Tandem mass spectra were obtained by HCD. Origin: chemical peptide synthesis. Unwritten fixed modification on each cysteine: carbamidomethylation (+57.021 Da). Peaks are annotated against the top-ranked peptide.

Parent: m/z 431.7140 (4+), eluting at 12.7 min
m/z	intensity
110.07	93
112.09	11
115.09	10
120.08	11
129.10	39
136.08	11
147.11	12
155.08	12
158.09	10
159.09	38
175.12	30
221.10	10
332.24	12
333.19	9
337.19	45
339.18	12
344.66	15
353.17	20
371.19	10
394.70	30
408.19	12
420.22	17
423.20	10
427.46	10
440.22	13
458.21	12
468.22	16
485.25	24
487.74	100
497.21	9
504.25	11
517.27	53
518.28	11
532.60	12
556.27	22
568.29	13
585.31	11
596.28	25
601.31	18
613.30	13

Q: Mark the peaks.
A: 110.07: H immonium, 112.09: R-NH3 immonium, 158.09: y1-NH3, 159.09: W immonium, 175.12: y1, 333.19: y3, 337.19: y6^2+, 339.18: b3-NH3, 371.19: y9^3+, 394.70: y7^2+, 420.22: y4, 427.46: prec-NH3^4+, 458.21: WDR internal, 468.22: b4-NH3, 485.25: b4, 487.74: y8^2+, 517.27: y5, 532.60: y13^3+, 556.27: y9^2+, 585.31: a5, 596.28: b5-NH3, 613.30: b5

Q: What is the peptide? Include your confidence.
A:
- QAREQHWDRPSASR: 99%

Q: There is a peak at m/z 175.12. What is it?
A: The peak at m/z 175.12 comes from y1, that is, the last residue (R), charge 1+.

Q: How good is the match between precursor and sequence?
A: With a calculated m/z of 431.7147, the error comes to -1.7 ppm.

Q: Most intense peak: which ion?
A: m/z 487.74 is identified as y8^2+, representing the last 8 residues (WDRPSASR), charge 2+.